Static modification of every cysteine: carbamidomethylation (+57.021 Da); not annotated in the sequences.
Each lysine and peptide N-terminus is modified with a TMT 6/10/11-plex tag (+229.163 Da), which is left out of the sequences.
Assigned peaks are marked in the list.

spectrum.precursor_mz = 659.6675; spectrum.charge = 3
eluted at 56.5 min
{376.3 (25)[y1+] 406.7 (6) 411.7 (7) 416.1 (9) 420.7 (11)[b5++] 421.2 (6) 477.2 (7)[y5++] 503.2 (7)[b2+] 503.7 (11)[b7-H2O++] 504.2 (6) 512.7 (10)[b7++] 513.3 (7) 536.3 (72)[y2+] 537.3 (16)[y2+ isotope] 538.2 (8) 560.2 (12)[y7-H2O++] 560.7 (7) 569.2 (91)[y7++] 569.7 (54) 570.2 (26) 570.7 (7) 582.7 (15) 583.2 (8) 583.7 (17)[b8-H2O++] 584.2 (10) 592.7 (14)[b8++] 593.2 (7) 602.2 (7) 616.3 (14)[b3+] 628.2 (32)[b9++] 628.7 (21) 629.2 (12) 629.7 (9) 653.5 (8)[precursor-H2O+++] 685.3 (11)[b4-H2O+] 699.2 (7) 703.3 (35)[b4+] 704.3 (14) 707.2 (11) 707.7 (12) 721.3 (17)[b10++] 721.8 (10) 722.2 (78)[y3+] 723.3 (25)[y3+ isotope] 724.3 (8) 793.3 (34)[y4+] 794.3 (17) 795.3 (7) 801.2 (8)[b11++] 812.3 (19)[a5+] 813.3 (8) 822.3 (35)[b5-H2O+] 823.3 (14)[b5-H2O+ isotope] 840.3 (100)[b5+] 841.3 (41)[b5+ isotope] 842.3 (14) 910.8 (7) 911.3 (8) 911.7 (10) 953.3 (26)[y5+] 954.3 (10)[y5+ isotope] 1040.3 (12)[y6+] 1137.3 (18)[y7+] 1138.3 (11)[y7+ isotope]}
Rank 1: CILSHPSCAWCK, high
Modified residues: only the fixed ones
Molecular formula: C80[13C]8H139N21[15N]2O22S3
Precursor error: -1.5 ppm
Backbone bonds with an ion: 10 of 11
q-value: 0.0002
Residues the ladder does not order: C1-I2

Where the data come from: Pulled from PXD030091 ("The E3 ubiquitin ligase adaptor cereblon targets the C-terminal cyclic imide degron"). The study's record names Homo sapiens and Bos taurus. The study maps C-terminal cyclic imide post-translational modifications in proteins and tests whether the E3 ligase adaptor cereblon recognises them as degrons. Proteomes of tissues (red blood cells, bovine lens) and human cell lines were profiled by TMT-labelled quantitative proteomics to see how cereblon regulates these modifications globally. The sample: strain: MM.1S; material: cells. Proteolytic enzyme: trypsin. Recorded with CID fragmentation (instrument: Orbitrap Fusion Lumos). Fragments were measured at unit resolution, so match them within 0.5 m/z.